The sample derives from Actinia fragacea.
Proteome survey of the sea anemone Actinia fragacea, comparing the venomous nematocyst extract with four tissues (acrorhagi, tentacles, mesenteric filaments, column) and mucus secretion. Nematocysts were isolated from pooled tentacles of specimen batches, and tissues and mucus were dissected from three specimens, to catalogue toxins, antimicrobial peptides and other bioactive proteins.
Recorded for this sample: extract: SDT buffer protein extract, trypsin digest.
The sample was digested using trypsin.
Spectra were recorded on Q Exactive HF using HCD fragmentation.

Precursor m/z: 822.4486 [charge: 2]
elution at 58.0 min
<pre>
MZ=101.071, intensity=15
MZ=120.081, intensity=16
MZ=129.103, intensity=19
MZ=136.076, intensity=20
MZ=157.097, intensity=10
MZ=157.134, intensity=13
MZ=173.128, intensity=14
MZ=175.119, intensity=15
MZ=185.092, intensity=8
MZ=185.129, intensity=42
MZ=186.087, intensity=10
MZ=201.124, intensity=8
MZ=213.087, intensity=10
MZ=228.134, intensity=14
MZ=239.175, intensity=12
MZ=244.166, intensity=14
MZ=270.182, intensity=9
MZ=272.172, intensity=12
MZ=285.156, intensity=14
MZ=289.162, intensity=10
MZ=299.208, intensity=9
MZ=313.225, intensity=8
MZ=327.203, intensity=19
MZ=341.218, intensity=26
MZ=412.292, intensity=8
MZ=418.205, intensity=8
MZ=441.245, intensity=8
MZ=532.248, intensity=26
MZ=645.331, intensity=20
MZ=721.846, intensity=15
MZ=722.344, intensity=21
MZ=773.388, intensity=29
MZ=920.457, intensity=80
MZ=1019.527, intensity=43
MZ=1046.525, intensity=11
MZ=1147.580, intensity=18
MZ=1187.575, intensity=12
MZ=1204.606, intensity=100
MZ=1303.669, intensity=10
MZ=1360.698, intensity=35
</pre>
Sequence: IAVGVGQVFQINENR
Probability correct: 0.99
Mods: none; Matched intensity: 77%; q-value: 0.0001; Observed mass: 1642.883 Da; Specificity: one end was not made by the enzyme; Order not fixed by the main ion series: I1-A2
Matched peaks:
* 101.07 = imm Q
* 120.08 = imm F
* 129.10 = int(VG-CO)
* 157.10 = int(VG)
* 157.13 = a_2
* 175.12 = y_1
* 185.13 = b_2
* 186.09 = int(GQ)
* 228.13 = int(QV)
* 285.16 = int(VGQ)
* 289.16 = y_2
* 313.23 = a_4
* 327.20 = int(AVGV)
* 341.22 = b_4
* 418.21 = y_3
* 532.25 = y_4
* 645.33 = y_5
* 773.39 = y_6
* 920.46 = y_7
* 1019.53 = y_8
* 1147.58 = y_9
* 1187.58 = y_10-NH3
* 1204.61 = y_10
* 1303.67 = y_11
* 1360.70 = y_12